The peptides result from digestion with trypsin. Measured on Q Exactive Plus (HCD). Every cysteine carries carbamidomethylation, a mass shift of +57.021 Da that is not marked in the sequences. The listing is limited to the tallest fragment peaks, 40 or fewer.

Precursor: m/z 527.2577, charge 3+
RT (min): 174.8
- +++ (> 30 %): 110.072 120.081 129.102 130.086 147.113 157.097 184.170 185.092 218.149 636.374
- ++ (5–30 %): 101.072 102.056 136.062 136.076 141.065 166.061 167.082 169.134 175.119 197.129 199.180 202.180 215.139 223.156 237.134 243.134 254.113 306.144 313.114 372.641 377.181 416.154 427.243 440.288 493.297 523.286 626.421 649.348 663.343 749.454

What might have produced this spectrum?
#1 SPS(+79.97)AGDVHILTGFAK [95%]

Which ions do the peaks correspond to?
m/z 129.102: y1-H2O
m/z 110.072: imm(H)
m/z 147.113: y1
m/z 120.081: imm(F)
m/z 157.097: a2
m/z 185.092: b2
m/z 130.086: y1-NH3
m/z 636.374: y6
m/z 218.149: y2
m/z 215.139: int LT
m/z 523.286: y5
m/z 749.454: y7
m/z 649.348: y13-H3PO4 2+
m/z 237.134: int VH
m/z 254.113: b3-H3PO4
m/z 493.297: y9 2+
m/z 416.154: b8 2+
m/z 197.129: int LT-H2O
m/z 377.181: int TGFA
m/z 167.082: b2-H2O
m/z 306.144: int TGF

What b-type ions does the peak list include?
b2 and b8.

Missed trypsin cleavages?
It has none.